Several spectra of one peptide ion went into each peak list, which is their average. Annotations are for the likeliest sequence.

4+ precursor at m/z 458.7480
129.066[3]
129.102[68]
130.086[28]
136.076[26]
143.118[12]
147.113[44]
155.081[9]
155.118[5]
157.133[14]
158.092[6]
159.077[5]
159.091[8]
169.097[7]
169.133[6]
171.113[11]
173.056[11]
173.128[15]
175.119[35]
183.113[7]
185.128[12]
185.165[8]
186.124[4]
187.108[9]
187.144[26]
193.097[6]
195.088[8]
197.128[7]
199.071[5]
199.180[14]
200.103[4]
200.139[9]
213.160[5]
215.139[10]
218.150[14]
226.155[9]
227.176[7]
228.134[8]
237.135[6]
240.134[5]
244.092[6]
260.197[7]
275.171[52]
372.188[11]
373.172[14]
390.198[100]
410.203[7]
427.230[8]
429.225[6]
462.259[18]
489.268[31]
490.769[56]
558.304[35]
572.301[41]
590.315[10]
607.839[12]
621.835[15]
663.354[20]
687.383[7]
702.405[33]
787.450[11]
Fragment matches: 147.113 [y1 +K], 218.150 [y2 +A], 275.171 [y3 +G], 390.198 [y4 +N(deam)], 489.268 [y5 +V], 590.315 [y6 +T], 226.155 [b2 +KP], 427.230 [b4 +SN], 687.383 [b6 +LF], 462.259 [b8²⁺ +VH], 490.769 [b9²⁺ +G], 572.301 [b10²⁺ +Y], 621.835 [b11²⁺ +V], 129.102 [y1-H2O], 130.086 [y1-NH3], 200.139 [y2-H2O], 372.188 [y4-H2O], 373.172 [y4-NH3], 410.203 [b4-NH3], 663.354 [b12-H2O²⁺], 129.066 [int(GA)], 173.056 [int(N(deam)G)], 195.088 [int(HG)], 228.134 [int(NL)], 237.135 [int(VH)], 244.092 [int(N(deam)GA)], 136.076 [immonium Y]
Suggested sequence: KPSNLFVHGYVTVN(deam)GAK (99%)
PTMs: deamidation on N14
Monoisotopic mass: 1830.9628 Da
Explained intensity: 63%
Organism: Escherichia coli

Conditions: The sample was prepared from Escherichia coli. Fragmentation mode: HCD.